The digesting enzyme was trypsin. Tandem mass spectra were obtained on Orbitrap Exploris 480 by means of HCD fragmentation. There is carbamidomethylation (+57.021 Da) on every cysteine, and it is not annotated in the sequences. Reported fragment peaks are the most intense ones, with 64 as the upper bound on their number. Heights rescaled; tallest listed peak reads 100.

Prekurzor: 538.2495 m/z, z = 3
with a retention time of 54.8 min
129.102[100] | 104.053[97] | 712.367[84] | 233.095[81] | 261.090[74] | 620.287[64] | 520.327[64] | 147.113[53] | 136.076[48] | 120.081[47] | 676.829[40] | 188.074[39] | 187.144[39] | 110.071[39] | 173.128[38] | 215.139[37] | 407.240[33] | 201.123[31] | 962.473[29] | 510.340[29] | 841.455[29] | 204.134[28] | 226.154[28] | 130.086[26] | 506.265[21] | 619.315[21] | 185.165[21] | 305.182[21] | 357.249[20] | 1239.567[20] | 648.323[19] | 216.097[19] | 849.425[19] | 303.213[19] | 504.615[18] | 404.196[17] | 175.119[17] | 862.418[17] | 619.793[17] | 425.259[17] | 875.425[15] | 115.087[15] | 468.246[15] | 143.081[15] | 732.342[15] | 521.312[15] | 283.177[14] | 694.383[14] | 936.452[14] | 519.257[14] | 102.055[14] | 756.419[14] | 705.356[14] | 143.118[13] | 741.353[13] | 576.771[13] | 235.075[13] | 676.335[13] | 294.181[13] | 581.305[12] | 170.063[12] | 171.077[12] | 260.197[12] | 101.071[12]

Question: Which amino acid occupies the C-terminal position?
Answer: Lysine (K).

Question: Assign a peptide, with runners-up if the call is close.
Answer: MEISN[Deamidated]TSHPFYTGK (prob. 99%)

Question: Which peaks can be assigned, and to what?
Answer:
102.055	imm E
104.053	imm M
110.071	imm H
120.081	imm F
129.102	y1-H2O
130.086	y1-NH3
136.076	imm Y
147.113	y1
173.128	internal IS-CO
201.123	internal IS
204.134	y2
233.095	a2
261.090	b2
305.182	y3
468.246	y4
519.257	y9^2
576.771	y10^2
620.287	y11^2
676.829	y12^2
712.367	y6
732.342	y13-H2O^2
741.353	y13^2
849.425	y7
936.452	y8
1239.567	y11